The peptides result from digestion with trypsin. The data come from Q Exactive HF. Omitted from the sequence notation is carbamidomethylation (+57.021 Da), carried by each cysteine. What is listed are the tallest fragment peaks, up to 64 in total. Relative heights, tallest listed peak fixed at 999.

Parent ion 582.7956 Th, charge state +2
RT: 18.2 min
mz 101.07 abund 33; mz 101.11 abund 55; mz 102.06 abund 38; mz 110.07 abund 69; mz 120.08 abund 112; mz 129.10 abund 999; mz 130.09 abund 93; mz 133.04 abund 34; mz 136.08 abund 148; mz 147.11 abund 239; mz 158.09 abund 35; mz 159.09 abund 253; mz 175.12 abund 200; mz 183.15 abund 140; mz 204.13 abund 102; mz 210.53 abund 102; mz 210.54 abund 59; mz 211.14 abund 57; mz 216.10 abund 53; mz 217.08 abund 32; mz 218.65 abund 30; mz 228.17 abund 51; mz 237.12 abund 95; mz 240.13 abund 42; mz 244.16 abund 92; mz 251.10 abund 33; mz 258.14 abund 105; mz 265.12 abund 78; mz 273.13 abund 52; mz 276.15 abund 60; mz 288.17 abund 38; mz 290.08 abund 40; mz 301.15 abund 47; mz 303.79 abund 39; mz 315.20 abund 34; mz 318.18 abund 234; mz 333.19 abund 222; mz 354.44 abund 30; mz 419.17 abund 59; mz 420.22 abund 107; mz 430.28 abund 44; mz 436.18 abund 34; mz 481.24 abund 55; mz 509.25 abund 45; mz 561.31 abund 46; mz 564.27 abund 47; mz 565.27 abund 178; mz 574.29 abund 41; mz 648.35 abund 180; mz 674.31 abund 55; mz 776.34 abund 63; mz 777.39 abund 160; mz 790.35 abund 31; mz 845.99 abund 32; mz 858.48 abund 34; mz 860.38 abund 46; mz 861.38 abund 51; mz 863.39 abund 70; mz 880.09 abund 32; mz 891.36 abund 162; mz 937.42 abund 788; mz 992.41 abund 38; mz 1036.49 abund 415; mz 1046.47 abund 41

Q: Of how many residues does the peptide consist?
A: 10 amino acid residues.

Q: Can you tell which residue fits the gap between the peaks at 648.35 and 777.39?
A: Gap of 129.04 observed, consistent with residue mass 129.04 for glutamate (E).

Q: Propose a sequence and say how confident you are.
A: KVCESMAIAR
Probability: 0.99

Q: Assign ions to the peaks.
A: 101.11 (a1), 102.06 (imm E), 133.04 (imm C(cam)), 158.09 (y1-NH3), 175.12 (y1), 211.14 (b2-NH3), 228.17 (b2), 430.28 (y4), 561.31 (y5), 574.29 (precursor-NH3²⁺), 648.35 (y6), 777.39 (y7), 937.42 (y8), 1036.49 (y9)

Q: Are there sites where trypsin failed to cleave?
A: Count: 1. Location: after K1.

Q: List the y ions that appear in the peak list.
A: y1, y4, y5, y6, y7, y8 and y9.

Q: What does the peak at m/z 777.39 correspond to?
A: mz=777.39; ion=y7; description=the last 7 residues (ESMAIAR), charge 1+

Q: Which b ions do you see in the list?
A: b2.